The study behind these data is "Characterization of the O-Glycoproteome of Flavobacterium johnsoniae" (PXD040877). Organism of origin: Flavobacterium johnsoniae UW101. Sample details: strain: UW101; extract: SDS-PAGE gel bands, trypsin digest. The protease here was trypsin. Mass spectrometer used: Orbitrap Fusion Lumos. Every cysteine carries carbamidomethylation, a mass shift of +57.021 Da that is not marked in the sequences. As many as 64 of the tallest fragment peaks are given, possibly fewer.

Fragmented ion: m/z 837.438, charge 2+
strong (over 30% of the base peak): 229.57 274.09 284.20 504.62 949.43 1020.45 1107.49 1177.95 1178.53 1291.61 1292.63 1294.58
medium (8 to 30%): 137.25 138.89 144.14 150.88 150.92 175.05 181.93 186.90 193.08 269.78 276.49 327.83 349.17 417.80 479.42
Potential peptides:
1) GILVLASAGNEGNTTEK 90%
Elemental formula: C70H120N20O27
Theoretical neutral mass: 1672.8632 Da
Bonds covered: 6 of 16
Source protein: Peptidase S8 and S53, subtilisin, kexin, sedolisin (Fjoh_2389, A5FHB0)
Position in protein: 316-332
Species: Flavobacterium johnsoniae
Neutral mass: 1672.861 Da
Residues the ladder does not order: G1-L3, G9-K17
Labelled peaks:
949.43  y9+
1020.45  y10+
1107.49  y11+
1178.53  y12+
1291.61  y13+
284.20  b3+